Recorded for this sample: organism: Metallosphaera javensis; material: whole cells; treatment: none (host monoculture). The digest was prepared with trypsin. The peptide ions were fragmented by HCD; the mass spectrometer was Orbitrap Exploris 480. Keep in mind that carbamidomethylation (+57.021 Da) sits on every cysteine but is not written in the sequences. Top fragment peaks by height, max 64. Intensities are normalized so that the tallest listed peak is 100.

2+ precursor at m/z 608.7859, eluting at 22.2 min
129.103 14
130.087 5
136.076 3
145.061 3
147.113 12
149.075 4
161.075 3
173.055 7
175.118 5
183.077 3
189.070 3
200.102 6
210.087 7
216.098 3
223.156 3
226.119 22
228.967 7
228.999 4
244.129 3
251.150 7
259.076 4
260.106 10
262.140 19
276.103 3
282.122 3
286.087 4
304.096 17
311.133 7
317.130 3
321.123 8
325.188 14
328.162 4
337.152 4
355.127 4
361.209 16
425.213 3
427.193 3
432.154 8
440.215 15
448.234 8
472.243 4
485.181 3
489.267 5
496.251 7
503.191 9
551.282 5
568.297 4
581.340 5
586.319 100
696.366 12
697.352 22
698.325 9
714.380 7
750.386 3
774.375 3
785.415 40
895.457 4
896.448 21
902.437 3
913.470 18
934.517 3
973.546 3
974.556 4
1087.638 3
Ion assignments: 147.113 y1; 262.140 y2; 361.209 y3; 489.267 y4; 586.319 y5; 714.380 y6; 785.415 y7; 913.470 y8; 173.055 b2; 304.096 b3; 432.154 b4; 503.191 b5; 129.103 y1-H2O; 130.087 y1-NH3; 244.129 y2-H2O; 472.243 y4-NH3; 696.366 y6-H2O; 697.352 y6-NH3; 895.457 y8-H2O; 896.448 y8-NH3; 448.234 y8-H2O²⁺; 286.087 b3-H2O; 485.181 b5-H2O; 145.061 a2; 276.103 a3; 161.075 internal-GM-CO; 189.070 internal-GM; 200.102 internal-QA; 226.119 internal-QP; 260.106 internal-MQ; 317.130 internal-GMQ; 325.188 internal-PQV; 328.162 internal-QAQ; 425.213 internal-QAQP; 440.215 internal-PQVD
Top hit: N[Deamidated]GMQAQPQVDK
Match confidence: secure
Error: +1.5 ppm
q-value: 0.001
Precursor neutral mass: 1215.557 Da
Residues whose order the peaks leave open: N1-G2